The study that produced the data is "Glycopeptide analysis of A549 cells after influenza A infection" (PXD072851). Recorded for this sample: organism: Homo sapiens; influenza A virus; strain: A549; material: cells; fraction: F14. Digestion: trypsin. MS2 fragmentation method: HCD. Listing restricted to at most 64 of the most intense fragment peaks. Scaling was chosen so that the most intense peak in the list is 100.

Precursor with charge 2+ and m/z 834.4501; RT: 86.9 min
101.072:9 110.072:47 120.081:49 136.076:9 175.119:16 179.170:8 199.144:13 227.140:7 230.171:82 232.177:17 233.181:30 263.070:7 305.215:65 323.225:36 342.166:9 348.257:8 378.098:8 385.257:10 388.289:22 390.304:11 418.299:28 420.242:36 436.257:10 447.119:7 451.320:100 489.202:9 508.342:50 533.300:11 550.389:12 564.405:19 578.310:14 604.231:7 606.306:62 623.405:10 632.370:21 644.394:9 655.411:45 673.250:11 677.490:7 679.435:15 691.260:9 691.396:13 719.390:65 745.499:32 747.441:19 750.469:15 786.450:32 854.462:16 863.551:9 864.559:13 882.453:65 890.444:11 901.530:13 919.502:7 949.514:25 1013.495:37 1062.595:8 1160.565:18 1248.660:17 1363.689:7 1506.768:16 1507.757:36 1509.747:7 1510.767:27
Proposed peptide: (+304.21)-DGELYMFGK(+304.21), probability 99%
Calculated monoisotopic mass: 1666.8886 Da
Bonds covered: 7 of 8
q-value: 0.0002
Neutral mass: 1666.886 Da
Peaks accounted for:
101.072 9 unassigned
110.072 47 unassigned
120.081 49 imm F
136.076 9 imm Y
175.119 16 unassigned
179.170 8 unassigned
199.144 13 unassigned
227.140 7 unassigned
230.171 82 unassigned
232.177 17 unassigned
233.181 30 unassigned
263.070 7 unassigned
305.215 65 intact tag
323.225 36 unassigned
342.166 9 unassigned
348.257 8 unassigned
378.098 8 unassigned
385.257 10 unassigned
388.289 22 unassigned
390.304 11 unassigned
418.299 28 unassigned
420.242 36 b1
436.257 10 unassigned
447.119 7 unassigned
451.320 100 y1
489.202 9 unassigned
508.342 50 y2
533.300 11 unassigned
550.389 12 unassigned
564.405 19 unassigned
578.310 14 a3
604.231 7 unassigned
606.306 62 b3
623.405 10 unassigned
632.370 21 unassigned
644.394 9 unassigned
655.411 45 y3
673.250 11 unassigned
677.490 7 unassigned
679.435 15 unassigned
691.260 9 unassigned
691.396 13 a4
719.390 65 b4
745.499 32 unassigned
747.441 19 unassigned
750.469 15 unassigned
786.450 32 y4
854.462 16 a5
863.551 9 unassigned
864.559 13 unassigned
882.453 65 b5
890.444 11 unassigned
901.530 13 unassigned
919.502 7 unassigned
949.514 25 y5
1013.495 37 b6
1062.595 8 y6
1160.565 18 b7
1248.660 17 y8
1363.689 7 unassigned
1506.768 16 unassigned
1507.757 36 unassigned
1509.747 7 unassigned
1510.767 27 unassigned